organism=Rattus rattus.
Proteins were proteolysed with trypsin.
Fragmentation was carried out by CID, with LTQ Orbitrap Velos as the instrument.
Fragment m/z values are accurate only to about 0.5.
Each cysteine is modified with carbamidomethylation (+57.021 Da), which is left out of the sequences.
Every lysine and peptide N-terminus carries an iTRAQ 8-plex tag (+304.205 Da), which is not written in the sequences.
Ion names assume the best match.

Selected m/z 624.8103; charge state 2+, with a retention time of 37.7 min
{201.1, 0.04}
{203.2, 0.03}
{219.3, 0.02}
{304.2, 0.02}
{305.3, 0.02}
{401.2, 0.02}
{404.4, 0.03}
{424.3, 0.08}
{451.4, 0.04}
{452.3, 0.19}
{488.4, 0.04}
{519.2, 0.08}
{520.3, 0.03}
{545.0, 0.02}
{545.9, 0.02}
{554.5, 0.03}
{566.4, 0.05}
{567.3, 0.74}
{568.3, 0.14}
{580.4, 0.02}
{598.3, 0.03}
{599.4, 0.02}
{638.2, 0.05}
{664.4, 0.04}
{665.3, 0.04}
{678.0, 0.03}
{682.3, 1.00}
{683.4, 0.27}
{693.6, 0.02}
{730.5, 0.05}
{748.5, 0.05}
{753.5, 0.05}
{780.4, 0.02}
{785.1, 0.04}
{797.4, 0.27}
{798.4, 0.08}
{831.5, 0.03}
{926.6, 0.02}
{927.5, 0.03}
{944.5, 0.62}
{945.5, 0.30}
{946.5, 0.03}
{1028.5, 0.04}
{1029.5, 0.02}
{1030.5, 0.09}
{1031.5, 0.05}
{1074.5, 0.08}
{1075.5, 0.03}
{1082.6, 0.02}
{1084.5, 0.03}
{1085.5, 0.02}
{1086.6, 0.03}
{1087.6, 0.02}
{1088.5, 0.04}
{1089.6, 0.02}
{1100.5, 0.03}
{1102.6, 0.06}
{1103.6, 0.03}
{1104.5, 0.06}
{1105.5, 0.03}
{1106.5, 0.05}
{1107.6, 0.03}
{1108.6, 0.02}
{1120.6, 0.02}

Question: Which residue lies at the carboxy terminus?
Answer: Residue: arginine (R).

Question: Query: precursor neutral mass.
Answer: 1247.606 Da, which is the difference m/z − 1.00728 multiplied by 2.

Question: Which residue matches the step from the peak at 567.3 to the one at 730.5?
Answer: gap=163.2; residue=tyrosine (Y); residue mass=163.1

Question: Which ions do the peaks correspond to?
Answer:
304.2: y2
401.2: y3-17
424.3: a1
452.3: b1
519.2: y4
520.3: y4 iso1
567.3: b2
568.3: b2 iso1
664.4: y5-18
682.3: y5
683.4: y5 iso1
730.5: b3
780.4: y6-17
797.4: y6
798.4: y6 iso1
831.5: b4
927.5: b5-18
1074.5: b6
1075.5: b6 iso1

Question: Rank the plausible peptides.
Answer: FDYTNER
Estimated confidence: very strong

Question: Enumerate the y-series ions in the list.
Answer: y2, y4, y5 and y6.

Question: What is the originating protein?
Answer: DNA-directed RNA polymerase subunit (Polr2a, D4A5A6, Rattus norvegicus), residues 922 to 928.

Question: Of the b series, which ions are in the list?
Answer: b1, b2, b3, b4 and b6.

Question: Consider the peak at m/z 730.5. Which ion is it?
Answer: What appears at m/z 730.5 is b3, namely the first 3 residues (FDY), charge 1+.